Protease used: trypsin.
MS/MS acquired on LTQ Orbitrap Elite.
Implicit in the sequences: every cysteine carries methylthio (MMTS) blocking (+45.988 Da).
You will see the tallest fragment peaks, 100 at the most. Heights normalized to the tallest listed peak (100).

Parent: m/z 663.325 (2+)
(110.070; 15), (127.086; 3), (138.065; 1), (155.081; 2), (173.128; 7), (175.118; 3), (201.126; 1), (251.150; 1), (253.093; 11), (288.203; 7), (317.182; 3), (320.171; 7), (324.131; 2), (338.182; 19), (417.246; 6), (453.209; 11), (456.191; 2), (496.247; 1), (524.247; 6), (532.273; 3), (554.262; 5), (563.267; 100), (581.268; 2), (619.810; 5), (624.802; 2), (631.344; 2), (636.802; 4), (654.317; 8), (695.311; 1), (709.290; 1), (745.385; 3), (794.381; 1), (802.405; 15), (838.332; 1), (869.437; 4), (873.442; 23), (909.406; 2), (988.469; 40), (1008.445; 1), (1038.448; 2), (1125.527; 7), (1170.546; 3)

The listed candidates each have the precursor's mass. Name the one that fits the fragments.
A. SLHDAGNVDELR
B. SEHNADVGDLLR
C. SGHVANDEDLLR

A, that is, SLHDAGNVDELR.

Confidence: high, 99%
Peak assignments: 110.07 immonium H; 173.13 a(2); 175.12 y(1); 201.13 b(2); 251.15 LH internal; 253.09 HD internal; 288.20 y(2); 320.17 b(3)-H2O; 324.13 HDA internal; 338.18 b(3); 417.25 y(3); 453.21 b(4); 524.25 b(5); 532.27 y(4); 554.26 y(10)-H2O²⁺; 563.27 y(10)²⁺; 581.27 b(6); 619.81 y(11)²⁺; 631.34 y(5); 654.32 prec-H2O²⁺; 695.31 b(7); 745.39 y(6); 794.38 b(8); 802.41 y(7); 873.44 y(8); 909.41 b(9); 988.47 y(9); 1038.45 b(10); 1125.53 y(10)